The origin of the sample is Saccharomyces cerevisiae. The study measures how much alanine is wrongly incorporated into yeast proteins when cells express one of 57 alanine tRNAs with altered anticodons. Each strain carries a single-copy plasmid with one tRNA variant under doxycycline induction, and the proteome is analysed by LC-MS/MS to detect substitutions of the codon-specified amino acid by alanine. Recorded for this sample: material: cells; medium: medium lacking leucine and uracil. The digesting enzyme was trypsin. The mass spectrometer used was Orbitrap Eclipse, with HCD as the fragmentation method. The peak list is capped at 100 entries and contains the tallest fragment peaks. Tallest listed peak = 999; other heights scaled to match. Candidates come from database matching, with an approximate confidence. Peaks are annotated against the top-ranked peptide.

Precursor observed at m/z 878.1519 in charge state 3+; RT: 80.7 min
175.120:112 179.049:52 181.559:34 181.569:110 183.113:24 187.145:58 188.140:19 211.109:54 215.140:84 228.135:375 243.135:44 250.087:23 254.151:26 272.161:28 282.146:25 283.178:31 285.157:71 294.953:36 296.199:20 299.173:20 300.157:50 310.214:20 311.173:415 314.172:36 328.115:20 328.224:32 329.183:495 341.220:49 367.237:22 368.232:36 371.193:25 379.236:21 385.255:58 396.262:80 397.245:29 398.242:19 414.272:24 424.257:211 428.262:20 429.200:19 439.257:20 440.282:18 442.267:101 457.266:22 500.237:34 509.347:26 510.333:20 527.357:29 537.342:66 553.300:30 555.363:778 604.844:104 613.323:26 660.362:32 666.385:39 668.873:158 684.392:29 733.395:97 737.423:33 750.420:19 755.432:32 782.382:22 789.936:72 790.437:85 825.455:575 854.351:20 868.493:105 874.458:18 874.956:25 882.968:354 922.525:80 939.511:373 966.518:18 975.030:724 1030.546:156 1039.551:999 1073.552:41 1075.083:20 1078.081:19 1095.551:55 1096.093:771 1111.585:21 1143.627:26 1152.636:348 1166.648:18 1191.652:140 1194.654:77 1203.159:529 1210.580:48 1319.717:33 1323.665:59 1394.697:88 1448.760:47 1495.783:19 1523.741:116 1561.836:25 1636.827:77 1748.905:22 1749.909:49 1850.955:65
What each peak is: y1 175.120; y3 385.255; y4 555.363; y7 868.493; y10^2 604.844; y11^2 668.873; y12^2 733.395; y13^2 789.936; y14^2 825.455; y16^2 939.511; y17^2 975.030; y19^2 1096.093; y20^2 1152.636; y21^2 1203.159; b2 228.135; b3 329.183; b4 442.267; b6 684.392; b7 755.432; b19^2 1039.551; y3-NH3 368.232; y10-NH3 1191.652; y11-NH3 1319.717; y11-NH3^2 660.362; y12-NH3 1448.760; y13-NH3 1561.836; y20-H2O^2 1143.627; y21-NH3^2 1194.654; b2-NH3 211.109; b3-H2O 311.173; b4-H2O 424.257; b5-H2O 537.342; b6-H2O 666.385; b7-H2O 737.423; b9-NH3 966.518; b19-H2O^2 1030.546; a4 414.272; int. TL-CO 187.145; int. TL 215.140; int. LE 243.135; int. K(ac)T-H2O 254.151; int. K(ac)T 272.161; int. AID 300.157; int. TLL-H2O 310.214; int. LEA 314.172; int. TLL 328.224; int. IEQ 371.193; int. EAID 429.200; int. TLLE 457.266; y13^2 isotope 790.437
Shortlist:
  GK(ac)TLLEAIDAIEQPSRPTDK(ac)PLR (0.90)
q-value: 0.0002 | Protein match: Elongation factor 1-alpha (TEF1, P02994) | Position in protein: 223-245